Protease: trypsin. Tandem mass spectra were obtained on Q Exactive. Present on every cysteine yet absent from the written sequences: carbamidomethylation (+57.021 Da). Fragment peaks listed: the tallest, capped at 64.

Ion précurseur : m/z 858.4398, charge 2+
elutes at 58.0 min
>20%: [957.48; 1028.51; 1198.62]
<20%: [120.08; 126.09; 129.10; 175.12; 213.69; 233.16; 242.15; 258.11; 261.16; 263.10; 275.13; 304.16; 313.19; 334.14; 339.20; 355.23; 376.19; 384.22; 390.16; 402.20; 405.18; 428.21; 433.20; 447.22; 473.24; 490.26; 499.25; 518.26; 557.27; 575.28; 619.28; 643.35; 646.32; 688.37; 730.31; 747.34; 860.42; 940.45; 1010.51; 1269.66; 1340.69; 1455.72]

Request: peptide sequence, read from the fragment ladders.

The precursor is at m/z 858.4398, its charge is 2+, and its neutral mass is 1714.865 Da.

Here is the y series, read from the C-terminus and starting from water plus a proton (19.018):
y1 175.12: +156.10 = R
y2 304.16: +129.04 = E
y3 433.20: +129.04 = E
y4 619.28: +186.08 = W
y5 747.34: +128.06 = Q
y6 860.42: +113.08 = L/I
y7 957.48: +97.06 = P
y8 1028.51: +71.03 = A
y 1198.62: +170.11 = possibly A + V, or G + L/I (order not shown)
y 1269.66: +71.04 = A
y 1340.69: +71.03 = A
y 1455.72: +115.03 = D
Subtract the last y ion from the whole peptide (MH+): 260.15 = possibly F + L/I (order not shown)

b-ion series, N-terminus onward, starting at 1.007 (a proton):
b2 261.16: +260.15 = possibly F + L/I (order not shown)
b3 376.19: +115.03 = D
b4 447.22: +71.03 = A
b5 518.26: +71.04 = A
b 688.37: +170.11 = possibly A + V, or G + L/I (order not shown)

Result: [gap 260.15]DAA[gap 170.11]APLQWEER, incomplete where a mass is shown. Any L could be I.

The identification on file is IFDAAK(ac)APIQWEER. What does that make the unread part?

IF weighs 260.152, for the gap of 260.15.
K(ac) weighs 170.106, for the gap of 170.11.
The whole peptide comes to 1714.868 Da, against 1714.865 measured.

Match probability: 0.99
Peak labels: 120.08 F immonium, 126.09 K(ac)-NH3 immonium, 175.12 y1, 233.16 a2, 242.15 int(AK(ac)), 258.11 int(DAA), 261.16 b2, 263.10 int(FD), 304.16 y2, 313.19 int(AAK(ac)), 334.14 int(FDA), 339.20 int(K(ac)AP), 376.19 b3, 384.22 int(AAK(ac)A), 405.18 int(FDAA), 428.21 int(DAAK(ac)), 433.20 y3, 447.22 b4, 490.26 a5, 518.26 b5, 557.27 int(IQWE), 619.28 y4, 688.37 b6, 730.31 y5-NH3, 747.34 y5, 860.42 y6, 940.45 y7-NH3, 957.48 y7, 1010.51 y8-H2O, 1028.51 y8, 1198.62 y9, 1269.66 y10, 1340.69 y11, 1455.72 y12